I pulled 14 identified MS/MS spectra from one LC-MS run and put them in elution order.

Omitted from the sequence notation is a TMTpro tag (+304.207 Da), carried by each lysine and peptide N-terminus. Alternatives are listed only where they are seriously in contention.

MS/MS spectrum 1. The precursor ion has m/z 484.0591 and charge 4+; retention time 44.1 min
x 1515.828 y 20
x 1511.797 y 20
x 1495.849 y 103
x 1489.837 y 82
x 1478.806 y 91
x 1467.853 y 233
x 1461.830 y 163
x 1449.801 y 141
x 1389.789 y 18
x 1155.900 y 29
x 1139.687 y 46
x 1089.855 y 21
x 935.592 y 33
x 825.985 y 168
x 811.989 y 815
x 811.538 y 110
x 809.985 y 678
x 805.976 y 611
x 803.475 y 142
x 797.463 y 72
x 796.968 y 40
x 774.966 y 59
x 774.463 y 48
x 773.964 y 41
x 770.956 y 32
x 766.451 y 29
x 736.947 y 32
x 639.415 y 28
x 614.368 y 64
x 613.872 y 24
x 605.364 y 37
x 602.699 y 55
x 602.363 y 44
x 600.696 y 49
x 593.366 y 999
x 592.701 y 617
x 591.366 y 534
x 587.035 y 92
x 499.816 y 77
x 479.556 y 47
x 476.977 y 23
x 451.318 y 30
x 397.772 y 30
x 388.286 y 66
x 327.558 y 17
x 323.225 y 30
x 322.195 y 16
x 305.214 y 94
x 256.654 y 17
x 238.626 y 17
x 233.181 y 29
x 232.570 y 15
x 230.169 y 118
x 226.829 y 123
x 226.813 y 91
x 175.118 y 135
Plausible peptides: {"GKGFAGTVKR": "90%"}
Formula: C69[13C]21H152N18[15N]6O21
Theoretical neutral mass: 1932.2091 Da
Bond coverage: 4 of 9
Observed mass: 1932.207 Da
Order not fixed by the main ion series: G1-K2, G3-F4, A5-T7, V8-K9
Matched peaks: {"y1": 175.118, "tag ion": 305.214, "b2++": 397.772, "p-H2O++++": 479.556, "b4++": 499.816, "b9+++": 587.035, "b7-H2O++": 605.364, "b7++": 614.368, "y6": 935.592, "y8": 1139.687}

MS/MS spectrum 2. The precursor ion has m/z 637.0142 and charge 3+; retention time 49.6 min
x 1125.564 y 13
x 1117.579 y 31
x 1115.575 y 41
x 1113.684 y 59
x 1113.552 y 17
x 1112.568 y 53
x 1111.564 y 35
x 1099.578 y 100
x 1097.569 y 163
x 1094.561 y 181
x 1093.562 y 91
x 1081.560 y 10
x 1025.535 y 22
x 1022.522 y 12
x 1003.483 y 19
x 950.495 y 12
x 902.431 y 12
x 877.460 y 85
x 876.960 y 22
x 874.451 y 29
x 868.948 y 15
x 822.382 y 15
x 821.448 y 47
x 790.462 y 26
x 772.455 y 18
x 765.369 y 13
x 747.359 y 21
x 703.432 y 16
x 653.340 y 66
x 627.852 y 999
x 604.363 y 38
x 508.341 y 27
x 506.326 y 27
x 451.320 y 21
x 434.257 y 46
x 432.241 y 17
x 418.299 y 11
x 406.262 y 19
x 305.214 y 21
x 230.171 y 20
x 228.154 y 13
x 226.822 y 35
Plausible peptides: {"IADVSVTTTEEQRR": "90%"}
Formula: C73[13C]7H138N22[15N]2O29
Theoretical neutral mass: 1908.0237 Da
Bond coverage: 4 of 13
Observed mass: 1908.021 Da
Order not fixed by the main ion series: A2-D3, V6-R14
Matched peaks: {"tag ion": 305.214, "b1": 418.299, "b3": 604.363, "y11++": 653.340, "b4": 703.432, "b5-H2O": 772.455, "b5": 790.462, "y7-NH3": 902.431, "y8-NH3": 1003.483}

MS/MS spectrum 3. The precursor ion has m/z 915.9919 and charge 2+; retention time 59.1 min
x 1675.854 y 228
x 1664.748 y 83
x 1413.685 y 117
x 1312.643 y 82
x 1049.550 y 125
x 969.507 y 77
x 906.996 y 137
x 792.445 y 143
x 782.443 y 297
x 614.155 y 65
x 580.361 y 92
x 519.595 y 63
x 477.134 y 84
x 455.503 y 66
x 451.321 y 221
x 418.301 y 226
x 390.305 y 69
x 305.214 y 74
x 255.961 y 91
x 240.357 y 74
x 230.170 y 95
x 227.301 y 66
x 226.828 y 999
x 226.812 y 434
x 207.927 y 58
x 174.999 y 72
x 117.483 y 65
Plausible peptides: {"LTTGDAADAMEK": "99%"}
Formula: C65[13C]14H133N15[15N]4O27S
Theoretical neutral mass: 1829.9690 Da
Bond coverage: 6 of 11
Observed mass: 1829.969 Da
Order not fixed by the main ion series: T3-D5, A6-D8, A9-M10
Matched peaks: {"tag ion": 305.214, "a1": 390.305, "b1": 418.301, "y1": 451.321, "y2": 580.361, "y4": 782.443, "b5": 792.445, "p-H2O++": 906.996, "b8": 1049.550, "y10": 1312.643, "y11": 1413.685}

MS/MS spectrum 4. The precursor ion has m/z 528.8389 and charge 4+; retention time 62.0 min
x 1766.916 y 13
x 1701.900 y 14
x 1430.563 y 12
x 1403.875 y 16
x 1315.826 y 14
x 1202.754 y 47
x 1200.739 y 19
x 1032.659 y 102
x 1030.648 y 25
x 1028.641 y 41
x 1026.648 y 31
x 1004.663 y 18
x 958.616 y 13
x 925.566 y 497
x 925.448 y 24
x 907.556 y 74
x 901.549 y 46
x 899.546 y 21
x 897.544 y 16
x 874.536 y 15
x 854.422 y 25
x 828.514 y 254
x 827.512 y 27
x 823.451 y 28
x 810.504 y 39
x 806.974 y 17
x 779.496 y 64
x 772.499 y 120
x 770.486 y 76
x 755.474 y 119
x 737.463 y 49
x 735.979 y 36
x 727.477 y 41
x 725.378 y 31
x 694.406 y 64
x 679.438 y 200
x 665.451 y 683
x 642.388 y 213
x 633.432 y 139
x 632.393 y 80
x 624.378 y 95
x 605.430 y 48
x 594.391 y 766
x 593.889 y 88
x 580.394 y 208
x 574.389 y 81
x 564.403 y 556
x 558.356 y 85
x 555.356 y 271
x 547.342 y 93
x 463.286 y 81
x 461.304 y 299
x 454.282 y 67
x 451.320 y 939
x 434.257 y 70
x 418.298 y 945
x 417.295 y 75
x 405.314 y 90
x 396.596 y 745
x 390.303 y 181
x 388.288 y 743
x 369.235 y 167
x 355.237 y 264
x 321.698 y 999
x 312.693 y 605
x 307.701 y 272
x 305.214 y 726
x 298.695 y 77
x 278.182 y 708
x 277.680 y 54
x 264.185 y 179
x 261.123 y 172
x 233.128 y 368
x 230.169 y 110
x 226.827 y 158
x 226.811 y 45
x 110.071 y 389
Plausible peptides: {"LHSLKPYTLK": "99%"}
Formula: C81[13C]21H169N17[15N]6O23
Theoretical neutral mass: 2111.3288 Da
Bond coverage: 9 of 9
Observed mass: 2111.326 Da
Order not fixed by the main ion series: none
Matched peaks: {"H immonium": 110.071, "internal PY-CO": 233.128, "internal PY": 261.123, "b2++": 278.182, "tag ion": 305.214, "b3-H2O++": 312.693, "b3++": 321.698, "b4-H2O++": 369.235, "a1": 390.303, "b5+++": 396.596, "b1": 418.298, "y1": 451.320, "y5-H2O++": 454.282, "y5++": 463.286, "b2": 555.356, "y2": 564.403, "b5++": 594.391, "b3-H2O": 624.378, "b3": 642.388, "y3": 665.451, "y6++": 679.438, "a4": 727.477, "y7++": 735.979, "b4-H2O": 737.463, "b4": 755.474, "y8-H2O++": 770.486, "y8++": 779.496, "y4-H2O": 810.504, "y4": 828.514, "y5-H2O": 907.556, "y5": 925.566}

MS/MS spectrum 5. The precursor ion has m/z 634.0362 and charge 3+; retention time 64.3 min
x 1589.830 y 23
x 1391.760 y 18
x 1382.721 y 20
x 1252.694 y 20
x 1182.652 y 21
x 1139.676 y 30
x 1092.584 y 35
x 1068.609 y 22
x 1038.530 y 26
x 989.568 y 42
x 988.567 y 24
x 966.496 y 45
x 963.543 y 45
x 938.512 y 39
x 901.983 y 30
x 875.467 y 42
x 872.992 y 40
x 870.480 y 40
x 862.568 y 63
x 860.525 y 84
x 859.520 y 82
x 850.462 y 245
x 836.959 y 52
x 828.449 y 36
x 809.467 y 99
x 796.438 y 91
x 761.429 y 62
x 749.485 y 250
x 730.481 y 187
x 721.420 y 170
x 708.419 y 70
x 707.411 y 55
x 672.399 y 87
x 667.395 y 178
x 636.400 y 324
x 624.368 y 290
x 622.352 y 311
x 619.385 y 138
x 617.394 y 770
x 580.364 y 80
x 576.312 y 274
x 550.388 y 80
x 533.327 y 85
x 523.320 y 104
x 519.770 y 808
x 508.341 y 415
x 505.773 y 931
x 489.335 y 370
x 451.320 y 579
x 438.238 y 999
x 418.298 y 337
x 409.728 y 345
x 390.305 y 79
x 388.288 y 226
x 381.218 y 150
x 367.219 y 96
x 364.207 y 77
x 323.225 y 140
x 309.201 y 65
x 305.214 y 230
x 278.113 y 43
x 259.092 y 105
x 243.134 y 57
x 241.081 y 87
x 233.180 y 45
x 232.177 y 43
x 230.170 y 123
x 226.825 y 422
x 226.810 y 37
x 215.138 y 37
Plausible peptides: {"FATHGGYLLQGK": "99%"}
Formula: C76[13C]14H140N18[15N]4O22
Theoretical neutral mass: 1899.0864 Da
Bond coverage: 10 of 11
Observed mass: 1899.087 Da
Order not fixed by the main ion series: F1-A2
Matched peaks: {"internal GGY": 278.113, "tag ion": 305.214, "b4++": 381.218, "b5++": 409.728, "b6++": 438.238, "y1": 451.320, "y2": 508.341, "b7++": 519.770, "b2": 523.320, "b8++": 576.312, "b3": 624.368, "y3": 636.400, "y4": 749.485, "b4": 761.429, "y5": 862.568, "b6": 875.467, "b7": 1038.530, "y8": 1139.676}

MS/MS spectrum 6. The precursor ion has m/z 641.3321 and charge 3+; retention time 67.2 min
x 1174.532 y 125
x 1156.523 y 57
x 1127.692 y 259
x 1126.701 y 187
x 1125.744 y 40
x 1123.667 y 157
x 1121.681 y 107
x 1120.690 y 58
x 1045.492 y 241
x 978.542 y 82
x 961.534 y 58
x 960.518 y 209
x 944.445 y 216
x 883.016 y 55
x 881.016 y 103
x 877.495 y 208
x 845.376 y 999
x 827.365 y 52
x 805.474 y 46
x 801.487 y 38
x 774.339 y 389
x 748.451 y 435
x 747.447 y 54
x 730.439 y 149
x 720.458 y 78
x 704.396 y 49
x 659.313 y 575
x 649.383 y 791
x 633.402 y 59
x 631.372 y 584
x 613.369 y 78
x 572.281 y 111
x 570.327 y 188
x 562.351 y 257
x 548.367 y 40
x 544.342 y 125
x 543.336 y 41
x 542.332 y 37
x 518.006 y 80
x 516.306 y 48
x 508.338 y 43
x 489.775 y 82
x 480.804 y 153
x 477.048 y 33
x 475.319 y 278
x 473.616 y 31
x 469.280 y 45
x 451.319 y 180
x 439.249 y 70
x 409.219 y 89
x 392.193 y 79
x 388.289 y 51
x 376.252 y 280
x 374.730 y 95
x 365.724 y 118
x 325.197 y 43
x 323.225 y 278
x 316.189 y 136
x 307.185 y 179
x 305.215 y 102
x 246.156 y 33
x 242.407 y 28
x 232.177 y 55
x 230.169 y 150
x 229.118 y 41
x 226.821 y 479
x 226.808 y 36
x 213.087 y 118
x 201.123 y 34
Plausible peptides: {"AVSSVETVADSYYAR": "99%"}
Formula: C78[13C]7H133N19[15N]2O29
Theoretical neutral mass: 1920.9754 Da
Bond coverage: 13 of 14
Observed mass: 1920.974 Da
Order not fixed by the main ion series: A14-R15
Matched peaks: {"internal TV": 201.123, "internal VE": 229.118, "y2": 246.156, "tag ion": 305.215, "b1": 376.252, "y3-NH3": 392.193, "y3": 409.219, "b2": 475.319, "b3-H2O": 544.342, "b3": 562.351, "y4": 572.281, "b4-H2O": 631.372, "b4": 649.383, "y5": 659.313, "a5": 720.458, "b5-H2O": 730.439, "b5": 748.451, "y6": 774.339, "y7-H2O": 827.365, "y7": 845.376, "b6": 877.495, "y8": 944.445, "b7": 978.542, "y9": 1045.492, "y10-H2O": 1156.523, "y10": 1174.532}

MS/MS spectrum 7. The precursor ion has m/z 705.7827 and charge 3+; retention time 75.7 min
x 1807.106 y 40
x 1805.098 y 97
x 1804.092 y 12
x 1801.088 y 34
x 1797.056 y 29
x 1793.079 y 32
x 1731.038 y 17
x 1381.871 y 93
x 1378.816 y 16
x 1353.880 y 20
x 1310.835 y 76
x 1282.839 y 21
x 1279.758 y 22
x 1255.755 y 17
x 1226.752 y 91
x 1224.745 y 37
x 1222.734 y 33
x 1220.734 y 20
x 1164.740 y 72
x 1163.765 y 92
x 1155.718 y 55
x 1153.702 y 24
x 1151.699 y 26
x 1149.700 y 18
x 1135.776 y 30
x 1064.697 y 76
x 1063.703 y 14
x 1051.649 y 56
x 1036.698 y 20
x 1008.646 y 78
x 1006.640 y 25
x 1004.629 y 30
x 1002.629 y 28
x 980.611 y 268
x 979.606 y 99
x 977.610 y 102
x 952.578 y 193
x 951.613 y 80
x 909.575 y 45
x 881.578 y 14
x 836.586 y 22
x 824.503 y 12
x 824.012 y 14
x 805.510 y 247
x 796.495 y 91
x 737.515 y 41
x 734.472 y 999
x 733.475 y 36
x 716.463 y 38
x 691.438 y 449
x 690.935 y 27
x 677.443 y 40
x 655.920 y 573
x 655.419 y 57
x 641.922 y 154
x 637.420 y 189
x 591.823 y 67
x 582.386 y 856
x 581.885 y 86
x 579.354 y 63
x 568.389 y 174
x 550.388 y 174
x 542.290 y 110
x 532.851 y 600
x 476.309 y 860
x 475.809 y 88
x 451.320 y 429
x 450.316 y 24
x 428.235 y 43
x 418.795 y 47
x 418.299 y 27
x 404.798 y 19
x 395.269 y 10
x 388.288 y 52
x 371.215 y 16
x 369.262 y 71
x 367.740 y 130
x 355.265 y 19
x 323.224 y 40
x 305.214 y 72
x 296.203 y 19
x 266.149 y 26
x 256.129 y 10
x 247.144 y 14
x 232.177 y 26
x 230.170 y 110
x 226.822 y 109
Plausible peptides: {"KVDLVFAPSVK": "99%"}
Formula: C81[13C]21H170N16[15N]6O24
Theoretical neutral mass: 2114.3285 Da
Bond coverage: 10 of 10
Observed mass: 2114.326 Da
Order not fixed by the main ion series: none
Matched peaks: {"internal VF": 247.144, "internal APS": 256.129, "tag ion": 305.214, "y4++": 367.740, "b1++": 369.262, "b2++": 418.795, "y1": 451.320, "b3++": 476.309, "b4++": 532.851, "y2": 550.388, "b5++": 582.386, "y3": 637.420, "b6++": 655.920, "b7++": 691.438, "y4-H2O": 716.463, "y4": 734.472, "b1": 737.515, "y5": 805.510, "b10-H2O++": 824.012, "b10-NH3++": 824.503, "b2": 836.586, "b3": 951.613, "y6": 952.578, "a4": 1036.698, "y7": 1051.649, "b4": 1064.697, "a5": 1135.776, "b5": 1163.765, "y8": 1164.740, "y9": 1279.758, "a6": 1282.839, "b6": 1310.835, "a7": 1353.880, "y10": 1378.816, "b7": 1381.871}

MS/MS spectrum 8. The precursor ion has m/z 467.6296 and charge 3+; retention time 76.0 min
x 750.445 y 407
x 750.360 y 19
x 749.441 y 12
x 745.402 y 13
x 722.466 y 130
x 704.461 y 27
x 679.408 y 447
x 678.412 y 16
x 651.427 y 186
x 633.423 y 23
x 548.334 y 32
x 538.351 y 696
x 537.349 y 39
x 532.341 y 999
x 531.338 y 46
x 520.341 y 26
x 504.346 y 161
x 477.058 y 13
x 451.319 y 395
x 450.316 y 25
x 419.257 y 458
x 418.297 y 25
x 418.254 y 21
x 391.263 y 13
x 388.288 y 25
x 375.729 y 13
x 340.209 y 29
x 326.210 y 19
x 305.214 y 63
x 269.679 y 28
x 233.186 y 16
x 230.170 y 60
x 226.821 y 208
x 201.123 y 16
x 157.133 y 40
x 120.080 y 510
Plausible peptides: {"NLFALSK": "99%"}
Formula: C53[13C]14H111N11[15N]4O16
Theoretical neutral mass: 1399.8684 Da
Bond coverage: 6 of 6
Observed mass: 1399.867 Da
Order not fixed by the main ion series: none
Matched peaks: {"F immonium": 120.080, "internal LS": 201.123, "y2++": 269.679, "tag ion": 305.214, "a1": 391.263, "b1": 419.257, "y1": 451.319, "a2": 504.346, "y2-H2O": 520.341, "b2": 532.341, "y2": 538.351, "y3-H2O": 633.423, "b3": 679.408, "y4-H2O": 704.461, "y4": 722.466, "b4": 750.445}

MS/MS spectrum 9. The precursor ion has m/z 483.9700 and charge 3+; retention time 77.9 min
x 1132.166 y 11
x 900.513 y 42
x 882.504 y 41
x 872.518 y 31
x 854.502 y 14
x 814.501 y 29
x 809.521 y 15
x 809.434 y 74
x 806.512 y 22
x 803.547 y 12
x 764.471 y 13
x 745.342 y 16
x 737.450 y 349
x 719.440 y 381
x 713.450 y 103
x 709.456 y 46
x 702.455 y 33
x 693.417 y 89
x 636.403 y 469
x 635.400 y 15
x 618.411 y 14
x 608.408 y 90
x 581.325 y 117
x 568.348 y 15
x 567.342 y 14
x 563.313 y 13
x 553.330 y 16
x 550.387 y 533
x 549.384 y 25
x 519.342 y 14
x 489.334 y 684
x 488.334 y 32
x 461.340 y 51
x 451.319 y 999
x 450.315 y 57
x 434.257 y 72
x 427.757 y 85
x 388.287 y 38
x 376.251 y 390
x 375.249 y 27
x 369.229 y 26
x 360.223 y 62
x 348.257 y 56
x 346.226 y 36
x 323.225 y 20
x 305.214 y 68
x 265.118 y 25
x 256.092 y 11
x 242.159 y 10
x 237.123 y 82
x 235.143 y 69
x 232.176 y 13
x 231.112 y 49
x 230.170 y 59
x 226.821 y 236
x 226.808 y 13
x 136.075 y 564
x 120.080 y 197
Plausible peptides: {"ALFTYVK": "99%"}
Formula: C58[13C]14H114N10[15N]4O16
Theoretical neutral mass: 1448.8888 Da
Bond coverage: 6 of 6
Observed mass: 1448.888 Da
Order not fixed by the main ion series: none
Matched peaks: {"F immonium": 120.080, "Y immonium": 136.075, "internal TY-CO": 237.123, "internal TY": 265.118, "tag ion": 305.214, "a1": 348.257, "b1": 376.251, "y1": 451.319, "a2": 461.340, "b2": 489.334, "y2": 550.387, "a3": 608.408, "b3": 636.403, "a4": 709.456, "y3": 713.450, "b4-H2O": 719.440, "b4": 737.450, "y4": 814.501, "a5": 872.518, "b5-H2O": 882.504, "b5": 900.513}

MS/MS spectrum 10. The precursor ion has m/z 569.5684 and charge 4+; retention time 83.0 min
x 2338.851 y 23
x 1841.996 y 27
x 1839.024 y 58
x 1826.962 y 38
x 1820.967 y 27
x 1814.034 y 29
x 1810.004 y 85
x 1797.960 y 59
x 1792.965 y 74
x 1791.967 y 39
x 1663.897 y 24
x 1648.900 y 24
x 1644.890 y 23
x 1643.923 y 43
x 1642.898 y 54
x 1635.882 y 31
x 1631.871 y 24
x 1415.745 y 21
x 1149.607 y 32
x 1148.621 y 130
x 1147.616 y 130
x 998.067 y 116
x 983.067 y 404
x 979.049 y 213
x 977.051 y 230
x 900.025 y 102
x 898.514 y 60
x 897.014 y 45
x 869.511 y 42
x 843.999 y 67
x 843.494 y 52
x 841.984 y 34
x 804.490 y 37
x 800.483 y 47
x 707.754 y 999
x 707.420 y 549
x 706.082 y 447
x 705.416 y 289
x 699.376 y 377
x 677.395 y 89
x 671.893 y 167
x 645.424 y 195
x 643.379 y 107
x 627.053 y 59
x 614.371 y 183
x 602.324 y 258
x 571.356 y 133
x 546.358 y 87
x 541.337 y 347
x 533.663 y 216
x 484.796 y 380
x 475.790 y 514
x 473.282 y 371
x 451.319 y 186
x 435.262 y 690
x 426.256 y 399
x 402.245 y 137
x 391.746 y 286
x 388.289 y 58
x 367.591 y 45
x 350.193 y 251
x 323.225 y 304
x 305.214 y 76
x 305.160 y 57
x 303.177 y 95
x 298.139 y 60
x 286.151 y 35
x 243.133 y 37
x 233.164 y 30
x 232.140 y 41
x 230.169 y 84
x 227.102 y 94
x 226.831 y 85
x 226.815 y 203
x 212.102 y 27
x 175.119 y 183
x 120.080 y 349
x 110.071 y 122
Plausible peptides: {"IGAVHSVIFGGFSPEAVAGR": "99%"}
Formula: C98[13C]7H164N26[15N]2O28
Theoretical neutral mass: 2274.2445 Da
Bond coverage: 15 of 19
Observed mass: 2274.244 Da
Order not fixed by the main ion series: I1-A3, F9-G10, F12-S13
Matched peaks: {"H immonium": 110.071, "F immonium": 120.080, "y1": 175.119, "internal PE": 227.102, "y2": 232.140, "y3-NH3": 286.151, "internal PEA": 298.139, "y3": 303.177, "tag ion": 305.214, "y7++": 350.193, "b5++": 391.746, "y4": 402.245, "b6-H2O++": 426.256, "b6++": 435.262, "y5": 473.282, "b7-H2O++": 475.790, "b7++": 484.796, "b8++": 541.337, "b3": 546.358, "y6": 602.324, "b10++": 643.379, "b4": 645.424, "b11++": 671.893, "y7": 699.376, "b6": 869.511}

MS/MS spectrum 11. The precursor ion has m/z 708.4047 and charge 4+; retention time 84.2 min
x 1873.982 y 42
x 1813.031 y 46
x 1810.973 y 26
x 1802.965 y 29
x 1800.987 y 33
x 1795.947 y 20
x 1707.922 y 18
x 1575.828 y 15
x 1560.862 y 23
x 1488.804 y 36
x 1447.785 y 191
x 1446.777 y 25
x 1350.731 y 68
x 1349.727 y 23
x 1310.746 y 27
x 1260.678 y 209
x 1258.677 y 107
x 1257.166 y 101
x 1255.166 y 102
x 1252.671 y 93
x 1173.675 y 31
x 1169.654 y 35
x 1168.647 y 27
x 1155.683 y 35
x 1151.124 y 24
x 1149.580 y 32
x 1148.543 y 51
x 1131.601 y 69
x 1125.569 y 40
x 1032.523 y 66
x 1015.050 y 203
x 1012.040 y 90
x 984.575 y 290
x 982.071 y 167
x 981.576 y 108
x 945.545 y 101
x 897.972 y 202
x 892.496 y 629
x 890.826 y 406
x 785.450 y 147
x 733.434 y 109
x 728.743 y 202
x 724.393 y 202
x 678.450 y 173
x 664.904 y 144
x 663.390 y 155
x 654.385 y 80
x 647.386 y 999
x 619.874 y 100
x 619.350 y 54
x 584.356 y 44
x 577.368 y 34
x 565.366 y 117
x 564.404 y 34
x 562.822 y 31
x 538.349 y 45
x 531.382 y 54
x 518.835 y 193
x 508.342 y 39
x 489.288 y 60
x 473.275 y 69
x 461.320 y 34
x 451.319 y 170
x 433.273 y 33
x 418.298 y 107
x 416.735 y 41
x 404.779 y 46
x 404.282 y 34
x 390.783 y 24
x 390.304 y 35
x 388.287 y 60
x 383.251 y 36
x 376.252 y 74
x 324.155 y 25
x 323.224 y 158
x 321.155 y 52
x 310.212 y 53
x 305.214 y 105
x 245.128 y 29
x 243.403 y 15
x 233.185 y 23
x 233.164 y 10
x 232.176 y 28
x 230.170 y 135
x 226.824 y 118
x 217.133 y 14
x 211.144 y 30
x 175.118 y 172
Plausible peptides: {"AKIDMASPFIVMRDPVLYR": "99%"}
Formula: C117[13C]14H214N28[15N]4O32S2
Theoretical neutral mass: 2829.5894 Da
Bond coverage: 10 of 18
Observed mass: 2829.590 Da
Order not fixed by the main ion series: P8-F9, I10-D14, P15-Y18
Matched peaks: {"y1": 175.118, "tag ion": 305.214, "internal PVL": 310.212, "y2-NH3": 321.155, "b1": 376.252, "b2++": 404.779, "b3++": 461.320, "internal PVLY": 473.275, "b4++": 518.835, "b5++": 584.356, "b6++": 619.874, "y5": 647.386, "b7-H2O++": 654.385, "b7++": 663.390, "b14+++": 728.743, "b9++": 785.450, "y15++": 897.972, "y8-NH3": 1032.523, "y9-NH3": 1131.601, "y12-NH3": 1488.804, "y13-NH3": 1575.828}

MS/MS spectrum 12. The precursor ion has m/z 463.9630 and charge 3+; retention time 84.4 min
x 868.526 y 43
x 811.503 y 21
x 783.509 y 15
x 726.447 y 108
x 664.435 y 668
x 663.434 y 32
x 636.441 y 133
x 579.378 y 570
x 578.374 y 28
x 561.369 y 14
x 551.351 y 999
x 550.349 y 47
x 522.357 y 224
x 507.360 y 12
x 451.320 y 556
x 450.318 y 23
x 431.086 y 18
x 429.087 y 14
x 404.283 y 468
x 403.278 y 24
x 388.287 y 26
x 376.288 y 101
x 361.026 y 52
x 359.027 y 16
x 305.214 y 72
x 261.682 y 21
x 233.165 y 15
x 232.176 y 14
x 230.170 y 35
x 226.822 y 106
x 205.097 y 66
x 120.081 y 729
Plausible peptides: {"VFLFGAK": "99%"}
Formula: C56[13C]14H110N10[15N]4O14
Theoretical neutral mass: 1388.8677 Da
Bond coverage: 6 of 6
Observed mass: 1388.867 Da
Order not fixed by the main ion series: none
Matched peaks: {"F immonium": 120.081, "internal FG": 205.097, "y2++": 261.682, "tag ion": 305.214, "a1": 376.288, "b1": 404.283, "y1": 451.320, "y2": 522.357, "b2": 551.351, "y3-H2O": 561.369, "y3": 579.378, "a3": 636.441, "b3": 664.435, "y4": 726.447, "a4": 783.509, "b4": 811.503, "b5": 868.526}

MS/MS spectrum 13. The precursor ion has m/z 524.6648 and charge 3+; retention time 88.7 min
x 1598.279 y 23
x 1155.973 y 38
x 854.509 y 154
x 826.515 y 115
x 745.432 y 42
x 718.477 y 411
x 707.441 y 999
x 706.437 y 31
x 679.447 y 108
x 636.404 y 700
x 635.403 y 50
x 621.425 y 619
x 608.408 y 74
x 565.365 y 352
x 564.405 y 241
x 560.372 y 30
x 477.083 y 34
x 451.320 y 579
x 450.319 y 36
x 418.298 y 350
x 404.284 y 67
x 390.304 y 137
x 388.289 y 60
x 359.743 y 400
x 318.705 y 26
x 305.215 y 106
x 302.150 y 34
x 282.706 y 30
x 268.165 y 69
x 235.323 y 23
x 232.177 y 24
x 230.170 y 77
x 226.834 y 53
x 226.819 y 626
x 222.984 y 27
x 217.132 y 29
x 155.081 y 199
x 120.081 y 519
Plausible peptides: {"IFAAFPGLK": "99%"}
Formula: C65[13C]14H124N12[15N]4O16
Theoretical neutral mass: 1570.9732 Da
Bond coverage: 8 of 8
Observed mass: 1570.973 Da
Order not fixed by the main ion series: none
Matched peaks: {"F immonium": 120.081, "internal PG": 155.081, "internal PGL": 268.165, "y2++": 282.706, "internal FPG": 302.150, "tag ion": 305.215, "y4++": 359.743, "a1": 390.304, "b1": 418.298, "y1": 451.320, "y2": 564.405, "b2": 565.365, "a3": 608.408, "y3": 621.425, "b3": 636.404, "a4": 679.447, "b4": 707.441, "y4": 718.477, "a5": 826.515, "b5": 854.509}

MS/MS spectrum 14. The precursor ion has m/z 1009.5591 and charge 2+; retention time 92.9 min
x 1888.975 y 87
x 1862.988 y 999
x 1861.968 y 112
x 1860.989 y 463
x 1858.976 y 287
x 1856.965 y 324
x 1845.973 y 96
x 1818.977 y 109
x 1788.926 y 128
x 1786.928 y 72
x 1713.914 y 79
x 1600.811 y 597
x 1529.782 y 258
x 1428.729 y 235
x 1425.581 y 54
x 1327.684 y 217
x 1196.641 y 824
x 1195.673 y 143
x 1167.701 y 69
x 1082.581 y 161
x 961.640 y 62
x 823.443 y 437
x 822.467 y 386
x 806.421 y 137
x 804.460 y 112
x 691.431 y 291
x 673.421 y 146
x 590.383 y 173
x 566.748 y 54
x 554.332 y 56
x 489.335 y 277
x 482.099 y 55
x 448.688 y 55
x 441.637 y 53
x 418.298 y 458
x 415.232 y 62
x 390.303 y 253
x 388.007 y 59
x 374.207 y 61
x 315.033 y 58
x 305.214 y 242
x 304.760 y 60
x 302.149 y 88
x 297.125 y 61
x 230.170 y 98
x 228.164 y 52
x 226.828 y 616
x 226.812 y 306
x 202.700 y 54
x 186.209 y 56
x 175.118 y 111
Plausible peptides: {"IATTMPYIPGFLSFR": "99%"}
Formula: C90[13C]7H149N19[15N]2O23S
Theoretical neutral mass: 2017.1031 Da
Bond coverage: 8 of 14
Observed mass: 2017.104 Da
Order not fixed by the main ion series: P6-Y7, P9-F14
Matched peaks: {"y1": 175.118, "internal PGF": 302.149, "tag ion": 305.214, "internal PYI": 374.207, "a1": 390.303, "internal IPGF": 415.232, "b1": 418.298, "b2": 489.335, "b3": 590.383, "b4-H2O": 673.421, "b4": 691.431, "b5-H2O": 804.460, "y7-NH3": 806.421, "b5": 822.467, "y7": 823.443, "b7": 1082.581, "b8": 1195.673, "y10": 1196.641, "y11": 1327.684, "y12": 1428.729, "y13": 1529.782, "y14": 1600.811}

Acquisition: Protease for the digest: trypsin. Measurements were performed with Orbitrap Fusion Lumos as the instrument.